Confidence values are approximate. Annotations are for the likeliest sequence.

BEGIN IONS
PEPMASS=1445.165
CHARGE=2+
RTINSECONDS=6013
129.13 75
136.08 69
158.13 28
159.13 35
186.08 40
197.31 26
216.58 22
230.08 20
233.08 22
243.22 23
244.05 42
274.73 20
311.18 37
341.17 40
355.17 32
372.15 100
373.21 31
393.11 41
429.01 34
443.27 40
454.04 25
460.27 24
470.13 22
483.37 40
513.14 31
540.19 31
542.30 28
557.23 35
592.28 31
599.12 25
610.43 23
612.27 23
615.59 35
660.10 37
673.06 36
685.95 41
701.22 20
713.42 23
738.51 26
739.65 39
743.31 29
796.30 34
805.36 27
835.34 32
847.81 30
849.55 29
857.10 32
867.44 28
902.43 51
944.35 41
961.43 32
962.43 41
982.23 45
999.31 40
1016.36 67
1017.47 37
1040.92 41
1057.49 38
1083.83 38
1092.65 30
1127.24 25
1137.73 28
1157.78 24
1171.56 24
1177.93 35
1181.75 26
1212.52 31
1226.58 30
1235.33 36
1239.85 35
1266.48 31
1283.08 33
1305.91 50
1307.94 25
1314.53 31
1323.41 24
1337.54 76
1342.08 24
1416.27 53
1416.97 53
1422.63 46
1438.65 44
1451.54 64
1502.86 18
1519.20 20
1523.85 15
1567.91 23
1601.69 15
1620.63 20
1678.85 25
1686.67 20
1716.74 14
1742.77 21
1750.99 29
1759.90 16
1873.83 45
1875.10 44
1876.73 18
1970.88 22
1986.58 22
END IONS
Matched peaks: 1266.48 (y10) | 1337.54 (y11 +A) | 1873.83 (y16) | 372.15 (b3 +WAN) | 443.27 (b4 +A) | 557.23 (b5 +N) | 743.31 (b7 +EG) | 1016.36 (b10 +GSE) | 1212.52 (b12 +PV) | 540.19 (b5-NH3) | 999.31 (b10-NH3) | 230.08 (a2) | 373.21 (b3 13C) | 1017.47 (b10 13C)
Putative IDs:
1. WANANEGGSEPVNLLAEDRDEDLLFD (90%)
Modified residues: none | Calculated mass: 2888.3101 Da | Intensity explained: 18% | Bond coverage: 8 of 25 | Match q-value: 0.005 | Precursor neutral mass: 2888.315 Da | Order taken from the database: W1-N3, E6-G7, G8-E10, P11-V12, N13-L15, E17-D26

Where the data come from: This sample is of Xenopus laevis origin. Enzymatic digestion was performed using trypsin. These are HCD spectra acquired on Orbitrap Fusion. Fragment masses are of low resolution, good to about 0.5 m/z.